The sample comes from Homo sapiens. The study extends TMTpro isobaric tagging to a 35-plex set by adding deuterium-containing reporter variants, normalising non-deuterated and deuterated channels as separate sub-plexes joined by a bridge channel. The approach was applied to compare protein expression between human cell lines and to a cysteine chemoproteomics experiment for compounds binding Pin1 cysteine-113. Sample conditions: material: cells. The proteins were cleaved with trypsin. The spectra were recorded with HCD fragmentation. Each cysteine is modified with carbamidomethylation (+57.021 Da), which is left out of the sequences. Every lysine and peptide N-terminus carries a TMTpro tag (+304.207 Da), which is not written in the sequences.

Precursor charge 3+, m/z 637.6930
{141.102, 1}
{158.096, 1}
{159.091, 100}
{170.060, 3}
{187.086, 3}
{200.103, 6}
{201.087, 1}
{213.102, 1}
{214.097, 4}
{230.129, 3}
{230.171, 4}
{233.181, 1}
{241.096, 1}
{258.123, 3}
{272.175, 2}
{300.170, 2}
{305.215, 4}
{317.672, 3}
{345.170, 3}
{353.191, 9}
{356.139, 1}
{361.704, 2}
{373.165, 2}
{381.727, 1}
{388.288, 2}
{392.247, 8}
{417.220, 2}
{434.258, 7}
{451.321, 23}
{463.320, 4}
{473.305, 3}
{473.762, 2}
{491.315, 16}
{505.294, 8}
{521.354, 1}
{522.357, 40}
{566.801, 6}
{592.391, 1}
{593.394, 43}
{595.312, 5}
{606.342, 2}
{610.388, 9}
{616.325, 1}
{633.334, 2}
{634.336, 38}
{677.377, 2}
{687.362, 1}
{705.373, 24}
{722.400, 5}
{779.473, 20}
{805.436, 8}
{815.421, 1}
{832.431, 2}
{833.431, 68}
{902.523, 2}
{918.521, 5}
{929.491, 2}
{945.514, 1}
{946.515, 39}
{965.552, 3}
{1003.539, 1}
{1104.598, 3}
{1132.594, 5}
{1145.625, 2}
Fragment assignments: 451.321 y1 +K; 522.357 y2 +A; 593.394 y3 +A; 779.473 y4 +W; 965.552 y5 +W; 434.258 b1 +E; 505.294 b2 +A; 634.336 b3 +E; 705.373 b4 +A; 833.431 b5 +Q; 946.515 b6 +L; 1132.594 b7 +W; 381.727 y4-NH3++; 616.325 b3-H2O; 687.362 b4-H2O; 815.421 b5-H2O; 929.491 b6-NH3; 606.342 a3; 677.377 a4; 805.436 a5; 918.521 a6; 1104.598 a7; 200.103 internal-AQ; 201.087 internal-AE; 230.129 internal-WA-CO; 258.123 internal-WA; 272.175 internal-LW-CO; 300.170 internal-LW; 345.170 internal-WW-CO; 373.165 internal-WW; 159.091 imm W; 305.215 tag ion
Rank 1: EAEAQLWWAAK
ID confidence: firm
Other contenders: none
Chemical formula: C77[13C]14H137N17[15N]4O23
Calculated mass: 1910.0547 Da
Mass error: +1.3 ppm
Backbone bonds with an ion: 10 of 10
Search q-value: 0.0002
Organism: Homo sapiens